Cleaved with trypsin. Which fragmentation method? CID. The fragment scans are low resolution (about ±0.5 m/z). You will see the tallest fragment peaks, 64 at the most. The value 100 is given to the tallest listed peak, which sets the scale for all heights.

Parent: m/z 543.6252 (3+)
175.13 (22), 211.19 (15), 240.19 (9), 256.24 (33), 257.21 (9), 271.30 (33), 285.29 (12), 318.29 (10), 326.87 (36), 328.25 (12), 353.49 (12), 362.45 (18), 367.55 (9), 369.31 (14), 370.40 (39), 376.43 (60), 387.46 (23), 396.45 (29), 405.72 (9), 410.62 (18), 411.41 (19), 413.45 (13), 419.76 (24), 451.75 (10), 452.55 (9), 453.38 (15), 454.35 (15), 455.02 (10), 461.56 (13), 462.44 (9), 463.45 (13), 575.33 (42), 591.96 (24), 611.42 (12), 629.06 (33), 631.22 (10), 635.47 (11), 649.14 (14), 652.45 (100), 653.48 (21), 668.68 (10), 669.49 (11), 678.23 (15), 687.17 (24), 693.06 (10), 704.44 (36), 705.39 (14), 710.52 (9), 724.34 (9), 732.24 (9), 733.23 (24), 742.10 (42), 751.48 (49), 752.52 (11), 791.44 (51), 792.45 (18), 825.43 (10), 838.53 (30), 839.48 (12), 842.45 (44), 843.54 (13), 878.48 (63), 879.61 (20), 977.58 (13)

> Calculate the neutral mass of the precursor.
1627.854 Da [(m/z − 1.00728) × 3].

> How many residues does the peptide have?
A total of 15 residues.

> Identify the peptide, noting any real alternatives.
1. KQPVAQVSSEQNSVK 99%

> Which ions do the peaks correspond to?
{"y(5)": 575.33, "y(6)": 704.44, "y(7)": 791.44, "y(7) 2+": 396.45, "y(8)": 878.48, "y(9)": 977.58, "y(13) 2+": 687.17, "b(4)": 453.38, "b(6)": 652.45, "b(6) 2+": 326.87, "b(7)": 751.48, "b(7) 2+": 376.43, "b(8)": 838.53, "b(8) 2+": 419.76, "b(9) 2+": 463.45, "b(11) 2+": 591.96, "b(12) 2+": 649.14, "b(14) 2+": 742.10, "b(2)-NH3": 240.19, "b(6) isotope": 653.48, "y(6) isotope": 705.39, "b(7) isotope": 752.52, "y(7) isotope": 792.45, "b(8) isotope": 839.48, "y(8) isotope": 879.61}

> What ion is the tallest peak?
m/z 652.45 represents b(6), namely the first 6 residues (KQPVAQ), charge 1+.

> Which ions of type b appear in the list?
b4, b6, b7, b8, b9, b11, b12 and b14.

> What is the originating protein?
Uncharacterized protein (B9G79_07050, A0A1Z3N7B5, Bdellovibrio bacteriovorus), residues 428 to 442.